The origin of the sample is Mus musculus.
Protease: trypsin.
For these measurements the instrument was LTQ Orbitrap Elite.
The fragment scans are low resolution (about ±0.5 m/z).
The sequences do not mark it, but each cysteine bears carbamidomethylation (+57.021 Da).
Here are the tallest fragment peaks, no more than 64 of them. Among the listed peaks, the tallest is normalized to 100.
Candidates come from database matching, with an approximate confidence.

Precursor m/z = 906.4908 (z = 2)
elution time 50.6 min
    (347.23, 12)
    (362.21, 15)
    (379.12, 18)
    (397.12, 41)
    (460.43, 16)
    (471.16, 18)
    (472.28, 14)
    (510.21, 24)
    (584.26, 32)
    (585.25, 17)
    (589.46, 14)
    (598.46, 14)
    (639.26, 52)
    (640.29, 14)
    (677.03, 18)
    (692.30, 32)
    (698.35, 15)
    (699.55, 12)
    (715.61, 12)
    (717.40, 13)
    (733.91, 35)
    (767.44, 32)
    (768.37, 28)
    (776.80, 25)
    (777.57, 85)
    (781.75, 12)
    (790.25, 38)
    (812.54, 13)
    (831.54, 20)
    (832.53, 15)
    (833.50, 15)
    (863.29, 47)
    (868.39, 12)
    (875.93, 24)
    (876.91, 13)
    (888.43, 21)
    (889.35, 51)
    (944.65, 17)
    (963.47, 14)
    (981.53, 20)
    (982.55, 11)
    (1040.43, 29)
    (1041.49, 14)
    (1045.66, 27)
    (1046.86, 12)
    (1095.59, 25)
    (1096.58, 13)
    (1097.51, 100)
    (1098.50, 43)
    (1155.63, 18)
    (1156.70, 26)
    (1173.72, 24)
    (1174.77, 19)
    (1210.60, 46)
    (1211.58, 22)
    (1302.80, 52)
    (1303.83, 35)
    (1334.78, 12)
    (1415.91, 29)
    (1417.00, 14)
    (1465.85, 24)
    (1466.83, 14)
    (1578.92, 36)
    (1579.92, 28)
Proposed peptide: MQHLEQTLNKELISK
Probability: 0.99
Chemical formula: C78H134N22O25S
Theoretical neutral mass: 1810.9611 Da
Precursor error: +3.3 ppm
Bonds covered: 11 of 14
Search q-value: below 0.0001
Neutral mass: 1810.967 Da
Peaks accounted for:
ion	m/z
y11	1302.80
b5	639.26
b3	397.12
b13^2	790.25
b13	1578.92
y11 M+1	1303.83
b6	767.44
y12	1415.91
b13 M+1	1579.92
y9	1045.66
y10-NH3	1156.70
b9	1095.59
b12	1465.85
y10	1173.72
b4	510.21
b8	981.53
y7	831.54
y10 M+1	1174.77
b11^2	677.03
y8	944.65
y4	460.43
b12 M+1	1466.83
y12 M+1	1417.00
b8-H2O	963.47
y5	589.46
b5 M+1	640.29
y6	717.40
b9 M+1	1096.58
b7	868.39
y3	347.23
b11-H2O	1334.78
b8 M+1	982.55